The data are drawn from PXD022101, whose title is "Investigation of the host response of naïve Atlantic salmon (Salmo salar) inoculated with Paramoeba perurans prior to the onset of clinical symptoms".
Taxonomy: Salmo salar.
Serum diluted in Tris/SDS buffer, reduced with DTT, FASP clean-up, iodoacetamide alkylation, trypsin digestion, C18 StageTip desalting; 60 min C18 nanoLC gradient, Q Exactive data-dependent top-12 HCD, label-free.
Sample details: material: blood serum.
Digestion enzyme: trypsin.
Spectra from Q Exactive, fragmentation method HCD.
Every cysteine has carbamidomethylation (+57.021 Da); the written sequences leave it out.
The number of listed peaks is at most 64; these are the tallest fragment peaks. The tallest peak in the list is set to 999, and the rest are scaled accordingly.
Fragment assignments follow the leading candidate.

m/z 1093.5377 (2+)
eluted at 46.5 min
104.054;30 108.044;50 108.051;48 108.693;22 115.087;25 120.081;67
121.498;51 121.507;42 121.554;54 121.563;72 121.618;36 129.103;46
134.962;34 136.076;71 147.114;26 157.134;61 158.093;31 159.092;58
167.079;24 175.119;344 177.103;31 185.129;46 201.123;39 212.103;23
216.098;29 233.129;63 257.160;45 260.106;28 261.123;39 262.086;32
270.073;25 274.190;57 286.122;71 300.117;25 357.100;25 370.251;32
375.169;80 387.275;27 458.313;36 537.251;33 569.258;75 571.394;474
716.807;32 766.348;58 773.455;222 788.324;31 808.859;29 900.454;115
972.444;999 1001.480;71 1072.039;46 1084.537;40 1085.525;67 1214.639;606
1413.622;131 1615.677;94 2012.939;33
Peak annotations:
y1	175.119
y2	274.190
y3	387.275
y4	458.313
y5	571.394
y7	773.455
y12	1214.639
y18++	1001.480
b2	185.129
b8	972.444
b13	1413.622
b15	1615.677
y1-NH3	158.093
y2-NH3	257.160
y3-NH3	370.251
a2	157.134
precursor-H2O++	1084.537
int(PY-CO)	233.129
int(PY)	261.123
int(PYN)	375.169
int(PYNLYD[+21.9819])	788.324
Imm-Y	136.076
Suggested sequence: AIPYNLYDPATGDSDIALVR + a sodium ion in place of a proton (+21.982 Da) (site open), 0.40; none of these, 0.60
Measured neutral mass: 2185.061 Da